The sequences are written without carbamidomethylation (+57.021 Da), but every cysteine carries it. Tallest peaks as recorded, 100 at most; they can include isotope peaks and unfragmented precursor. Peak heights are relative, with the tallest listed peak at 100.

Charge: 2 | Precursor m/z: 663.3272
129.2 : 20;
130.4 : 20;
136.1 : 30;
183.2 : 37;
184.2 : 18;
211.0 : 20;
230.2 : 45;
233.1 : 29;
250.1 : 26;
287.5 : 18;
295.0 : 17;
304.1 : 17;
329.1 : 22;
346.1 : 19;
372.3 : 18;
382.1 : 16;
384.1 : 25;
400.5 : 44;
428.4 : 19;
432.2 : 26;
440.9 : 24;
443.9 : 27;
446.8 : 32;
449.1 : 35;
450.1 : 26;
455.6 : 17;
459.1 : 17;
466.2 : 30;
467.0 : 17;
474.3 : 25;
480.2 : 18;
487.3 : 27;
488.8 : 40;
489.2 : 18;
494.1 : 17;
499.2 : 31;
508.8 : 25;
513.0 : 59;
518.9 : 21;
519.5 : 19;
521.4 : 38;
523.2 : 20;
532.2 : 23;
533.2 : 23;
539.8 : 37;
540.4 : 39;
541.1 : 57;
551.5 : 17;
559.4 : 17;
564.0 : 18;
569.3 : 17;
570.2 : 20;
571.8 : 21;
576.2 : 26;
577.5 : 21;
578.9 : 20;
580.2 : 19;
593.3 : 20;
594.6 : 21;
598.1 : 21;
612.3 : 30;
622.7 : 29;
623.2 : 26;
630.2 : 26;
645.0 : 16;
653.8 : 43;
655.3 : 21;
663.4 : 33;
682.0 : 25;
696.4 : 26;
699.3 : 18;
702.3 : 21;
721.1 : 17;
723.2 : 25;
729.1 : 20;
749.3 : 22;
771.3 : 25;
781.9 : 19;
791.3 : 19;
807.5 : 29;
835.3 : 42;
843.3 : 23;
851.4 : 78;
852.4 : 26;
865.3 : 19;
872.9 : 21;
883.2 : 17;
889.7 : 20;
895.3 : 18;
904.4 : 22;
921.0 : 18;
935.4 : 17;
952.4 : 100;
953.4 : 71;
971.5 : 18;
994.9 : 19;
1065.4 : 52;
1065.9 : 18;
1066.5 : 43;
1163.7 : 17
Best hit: YPITQEQYQR, 0.90
Precursor mass error: -1.0 ppm; Explained intensity: 18%; Backbone bonds with an ion: 5 of 9; Protein match: Serine/threonine protein kinase (Tery_0247, Q119U1); Order taken from the database: Y1-P2, E6-Q7, Y8-R10
Ions assigned:
| m/z | ion |
|---|---|
| 233.1 | a2 |
| 346.1 | a3 |
| 466.2 | y3 |
| 576.2 | y4-H2O |
| 723.2 | y5 |
| 843.3 | b7-NH3 |
| 851.4 | y6 |
| 852.4 | y6 iso1 |
| 952.4 | y7 |
| 953.4 | y7 iso1 |
| 1065.4 | y8 |

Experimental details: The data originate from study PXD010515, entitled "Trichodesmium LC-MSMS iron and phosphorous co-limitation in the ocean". Organism of origin: Trichodesmium erythraeum IMS101. Sample details: strain: IMS101. Protease used: trypsin. Instrument used: Orbitrap Fusion. MS2 resolution: low (0.5 m/z tolerance).